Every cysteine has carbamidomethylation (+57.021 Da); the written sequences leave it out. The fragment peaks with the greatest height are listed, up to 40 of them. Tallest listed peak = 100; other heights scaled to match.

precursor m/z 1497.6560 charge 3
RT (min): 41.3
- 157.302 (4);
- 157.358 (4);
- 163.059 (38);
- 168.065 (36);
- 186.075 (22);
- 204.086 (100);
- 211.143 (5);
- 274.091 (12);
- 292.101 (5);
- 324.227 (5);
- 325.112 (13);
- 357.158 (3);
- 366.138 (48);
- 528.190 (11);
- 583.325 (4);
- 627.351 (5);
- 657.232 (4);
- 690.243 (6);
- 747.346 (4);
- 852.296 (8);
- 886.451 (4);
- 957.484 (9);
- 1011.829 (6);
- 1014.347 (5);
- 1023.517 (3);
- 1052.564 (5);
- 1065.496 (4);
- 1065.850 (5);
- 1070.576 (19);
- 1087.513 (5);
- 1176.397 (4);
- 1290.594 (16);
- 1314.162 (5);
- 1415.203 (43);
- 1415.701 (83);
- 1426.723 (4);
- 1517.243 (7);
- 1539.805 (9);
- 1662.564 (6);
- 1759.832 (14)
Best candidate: MATPLLMQALPMGALPQGPM[+15.9949]QNATK carrying about 1865 Da of N-glycan of unsettled composition, 0.90
Fragment ions: 168.065 -> HexNAc-2H2O, 186.075 -> HexNAc-H2O, 204.086 -> HexNAc, 211.143 -> int PL, 324.227 -> int PLL, 357.158 -> int PMGA, 366.138 -> HexHexNAc, 528.190 -> Hex2HexNAc, 583.325 -> int PLLMQ, 627.351 -> b6, 886.451 -> b8, 957.484 -> b9, 1023.517 -> y10-64, 1052.564 -> b10-18, 1070.576 -> b10, 1087.513 -> y10, 1415.203 -> Y1^2, 1415.701 -> Y1^2 isotope, 1426.723 -> b14, 1539.805 -> b15, 1759.832 -> Y5^2

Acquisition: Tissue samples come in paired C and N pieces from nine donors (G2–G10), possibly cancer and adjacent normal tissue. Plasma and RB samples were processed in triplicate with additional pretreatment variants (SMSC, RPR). Enzyme used for proteolysis: trypsin. Fragmentation by HCD.